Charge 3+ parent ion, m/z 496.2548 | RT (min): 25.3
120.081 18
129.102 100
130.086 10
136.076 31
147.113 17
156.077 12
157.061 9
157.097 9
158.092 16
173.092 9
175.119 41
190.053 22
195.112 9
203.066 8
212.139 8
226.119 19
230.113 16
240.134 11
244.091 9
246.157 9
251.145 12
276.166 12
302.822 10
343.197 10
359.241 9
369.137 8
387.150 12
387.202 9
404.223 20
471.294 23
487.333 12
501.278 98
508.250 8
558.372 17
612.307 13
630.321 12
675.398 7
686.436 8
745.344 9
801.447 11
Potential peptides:
* KTQLPSSDEPQTR (very high)
Mods: none
Chemical formula: C61H103N19O24
Monoisotopic mass: 1485.7423 Da
Precursor error: +0.2 ppm
Share of listed intensity explained: 42%
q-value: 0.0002
Neutral mass: 1485.743 Da
Annotation: y1 = 175.119, y2 = 276.166, y3 = 404.223, y4 = 501.278, y4^2 = 251.145, y5 = 630.321, y6 = 745.344, b4 = 471.294, y1-NH3 = 158.092, y3-NH3 = 387.202, y5-H2O = 612.307, b2-H2O = 212.139, internal-TQL = 343.197, internal-PSSD = 387.150

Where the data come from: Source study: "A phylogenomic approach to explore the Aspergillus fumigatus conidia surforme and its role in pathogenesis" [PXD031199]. Sample conditions: material: conidial surface peptides (trypsin shaving); medium: potato dextrose agar. The protease used was trypsin. Tandem mass spectra were obtained on Q Exactive HF.